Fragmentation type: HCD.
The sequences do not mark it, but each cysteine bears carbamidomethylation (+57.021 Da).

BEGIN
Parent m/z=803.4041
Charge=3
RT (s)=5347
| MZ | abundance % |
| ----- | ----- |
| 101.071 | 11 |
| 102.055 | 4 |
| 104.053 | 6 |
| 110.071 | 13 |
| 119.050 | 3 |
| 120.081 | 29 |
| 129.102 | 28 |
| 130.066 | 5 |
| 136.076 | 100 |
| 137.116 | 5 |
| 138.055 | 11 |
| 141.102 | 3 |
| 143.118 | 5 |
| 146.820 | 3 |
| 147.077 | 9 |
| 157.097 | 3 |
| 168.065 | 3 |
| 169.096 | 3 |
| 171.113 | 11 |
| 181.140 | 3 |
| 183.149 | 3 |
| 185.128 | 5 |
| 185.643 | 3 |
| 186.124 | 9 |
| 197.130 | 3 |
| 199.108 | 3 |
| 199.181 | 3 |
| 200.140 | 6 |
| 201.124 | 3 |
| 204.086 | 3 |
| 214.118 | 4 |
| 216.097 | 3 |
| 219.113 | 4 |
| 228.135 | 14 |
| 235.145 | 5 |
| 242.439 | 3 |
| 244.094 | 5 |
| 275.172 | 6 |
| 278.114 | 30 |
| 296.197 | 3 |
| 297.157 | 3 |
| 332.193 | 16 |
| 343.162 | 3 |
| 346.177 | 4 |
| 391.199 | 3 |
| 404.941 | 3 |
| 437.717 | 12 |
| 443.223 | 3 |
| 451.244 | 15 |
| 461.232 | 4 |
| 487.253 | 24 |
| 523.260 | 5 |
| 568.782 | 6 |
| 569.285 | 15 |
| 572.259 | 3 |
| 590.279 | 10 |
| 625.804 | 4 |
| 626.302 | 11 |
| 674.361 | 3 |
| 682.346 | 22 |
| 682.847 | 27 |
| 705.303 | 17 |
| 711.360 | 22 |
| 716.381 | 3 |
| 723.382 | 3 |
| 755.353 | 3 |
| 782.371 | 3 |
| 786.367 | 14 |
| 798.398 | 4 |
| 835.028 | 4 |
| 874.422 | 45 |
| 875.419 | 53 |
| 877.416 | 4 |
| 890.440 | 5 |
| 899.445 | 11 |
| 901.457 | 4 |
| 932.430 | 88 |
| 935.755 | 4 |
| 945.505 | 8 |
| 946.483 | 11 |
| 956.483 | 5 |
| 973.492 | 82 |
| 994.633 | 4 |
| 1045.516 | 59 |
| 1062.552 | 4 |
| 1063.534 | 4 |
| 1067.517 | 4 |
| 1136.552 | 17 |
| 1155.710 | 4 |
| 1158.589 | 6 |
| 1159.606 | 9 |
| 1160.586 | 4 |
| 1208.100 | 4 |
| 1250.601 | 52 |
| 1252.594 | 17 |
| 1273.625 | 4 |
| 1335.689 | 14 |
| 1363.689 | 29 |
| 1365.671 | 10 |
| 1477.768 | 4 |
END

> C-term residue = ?
A (alanine).

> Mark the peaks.
- 147.077: y2
- 275.172: y3
- 332.193: y4
- 461.232: y5
- 590.279: y6
- 705.303: y7
- 875.419: y9
- 932.430: y10
- 1045.516: y11
- 523.260: y11(2+)
- 1158.589: y12
- 451.244: b3
- 711.360: b5
- 874.422: b6
- 437.717: b6(2+)
- 973.492: b7
- 487.253: b7(2+)
- 1136.552: b8
- 568.782: b8(2+)
- 1250.601: b9
- 625.804: b9(2+)
- 1363.689: b10
- 682.346: b10(2+)
- 1067.517: b18(2+)
- 443.223: y5-H2O
- 901.457: b15-NH3(2+)
- 1335.689: a10
- 143.118: int(IG-CO)
- 171.113: int(IG)
- 186.124: int(GK)
- 200.140: int(NI-CO)
- 228.135: int(NI)
- 278.114: int(YN)
- 343.162: int(GGLD)
- 391.199: int(YNI)
- 102.055: imm. E
- 120.081: imm. F
- 136.076: imm. Y
- 682.847: b10(2+) 13C

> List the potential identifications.
1) RFFPYYVYNIIGGLDEEGKGA - very high, 99%

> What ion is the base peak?
m/z 136.076: imm. Y, the immonium ion of tyrosine.

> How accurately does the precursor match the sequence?
m/z calculated: 803.4022. Resulting error: +2.3 ppm.

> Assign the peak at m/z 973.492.
The peak at m/z 973.492 comes from b7, that is, the first 7 residues (RFFPYYV), charge 1+.